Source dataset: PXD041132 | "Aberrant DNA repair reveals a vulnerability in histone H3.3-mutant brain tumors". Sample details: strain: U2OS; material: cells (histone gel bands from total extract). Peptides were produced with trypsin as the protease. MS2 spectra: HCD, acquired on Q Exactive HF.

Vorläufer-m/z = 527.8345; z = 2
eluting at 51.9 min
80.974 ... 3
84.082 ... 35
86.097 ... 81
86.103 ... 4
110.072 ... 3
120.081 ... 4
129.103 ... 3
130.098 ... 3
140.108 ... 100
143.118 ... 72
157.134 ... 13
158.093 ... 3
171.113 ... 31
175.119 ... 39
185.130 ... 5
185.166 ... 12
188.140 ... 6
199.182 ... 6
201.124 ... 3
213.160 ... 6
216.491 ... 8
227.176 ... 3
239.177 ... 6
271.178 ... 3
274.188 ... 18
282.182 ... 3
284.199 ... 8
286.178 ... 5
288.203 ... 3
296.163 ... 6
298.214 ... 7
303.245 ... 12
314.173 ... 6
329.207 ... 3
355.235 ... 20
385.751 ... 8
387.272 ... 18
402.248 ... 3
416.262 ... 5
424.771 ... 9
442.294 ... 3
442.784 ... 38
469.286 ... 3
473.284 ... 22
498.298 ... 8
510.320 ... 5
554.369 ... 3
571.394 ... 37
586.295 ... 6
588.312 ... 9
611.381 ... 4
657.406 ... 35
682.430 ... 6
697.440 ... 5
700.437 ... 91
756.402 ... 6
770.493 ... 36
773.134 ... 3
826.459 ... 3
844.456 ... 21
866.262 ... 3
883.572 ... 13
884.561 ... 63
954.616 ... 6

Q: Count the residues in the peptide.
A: Length: 8 residues.

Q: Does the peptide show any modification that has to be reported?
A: Yes. On the peptide: propionylation on K3 and propionylation on K5.

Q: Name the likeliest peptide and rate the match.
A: GLK[Propionyl]EK[Propionyl]IVR
Confidence: fairly high

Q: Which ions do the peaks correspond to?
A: 86.10 Imm-L/I, 143.12 a2, 158.09 y1-NH3, 171.11 b2, 175.12 y1, 185.17 internal IV-CO, 213.16 internal IV, 274.19 y2, 286.18 internal K[Propionyl]E-CO, 296.16 internal K[Propionyl]E-H2O, 298.21 internal LK[Propionyl], 314.17 internal K[Propionyl]E, 355.24 b3, 387.27 y3, 442.78 y6++, 554.37 y4-NH3, 571.39 y4, 611.38 internal LK[Propionyl]EK[Propionyl], 682.43 y5-H2O, 700.44 y5, 884.56 y6

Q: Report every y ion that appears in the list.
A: y1, y2, y3, y4, y5 and y6.

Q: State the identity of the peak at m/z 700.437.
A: The identity of the m/z 700.437 peak is y5: the last 5 residues (EKIVR), charge 1+.

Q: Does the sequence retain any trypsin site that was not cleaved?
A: None were missed.

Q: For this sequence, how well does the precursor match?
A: The error is -0.2 ppm relative to the theoretical m/z of 527.8346.